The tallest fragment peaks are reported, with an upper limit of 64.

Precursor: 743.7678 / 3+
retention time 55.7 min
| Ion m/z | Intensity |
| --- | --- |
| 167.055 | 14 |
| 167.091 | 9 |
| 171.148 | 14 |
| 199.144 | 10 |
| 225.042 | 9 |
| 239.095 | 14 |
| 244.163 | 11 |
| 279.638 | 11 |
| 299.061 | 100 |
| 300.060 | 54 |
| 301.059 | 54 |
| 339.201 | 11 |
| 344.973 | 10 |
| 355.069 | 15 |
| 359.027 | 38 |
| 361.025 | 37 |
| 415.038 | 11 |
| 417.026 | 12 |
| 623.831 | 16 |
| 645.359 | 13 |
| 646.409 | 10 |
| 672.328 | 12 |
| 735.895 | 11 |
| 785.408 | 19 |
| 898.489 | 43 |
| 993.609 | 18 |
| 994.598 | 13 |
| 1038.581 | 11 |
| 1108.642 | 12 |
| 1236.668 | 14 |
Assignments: y6 at 646.409; y9 +PHL at 993.609; b6 at 672.328; b7 +L at 785.408; b8 +L at 898.489; b10 +PL at 1108.642; b11 +Q at 1236.668; b13 2+ +PH at 735.895; internal PLQ at 339.201
Sequence: RGQQMALLPLQPHLSSVLIK (fairly high)
Theoretical neutral mass: 2228.2827 Da | Precursor mass error: -0.5 ppm | Matched intensity: 24% | Cleavages seen: 7 of 19 | Protein's organism: Saccharomyces cerevisiae | Precursor neutral mass: 2228.282 Da

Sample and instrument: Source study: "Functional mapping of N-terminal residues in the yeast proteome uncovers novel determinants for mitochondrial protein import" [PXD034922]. Taxonomy: Saccharomyces cerevisiae. The study tests whether N-terminal acetyltransferases NatA, NatB and NatC bind translating ribosomes that make specific sets of proteins, especially mitochondrial precursors for NatC. Protein A-tagged catalytic subunits (Ard1p, Nat3p, Mak3p) were immunoprecipitated by selective translating ribosome affinity purification, with an untagged strain as control. Co-purified proteins were identified by label-free LC-MS/MS in two independent experiments. Sample details: strain: BY4741; material: cells; genotype: NAT3-protein A tagged; treatment: bait Nat3p (NatB); extract: IgG affinity purification of translating ribosomes (sel-TRAP). Proteolysis: trypsin. Spectra were recorded on Q Exactive using HCD fragmentation.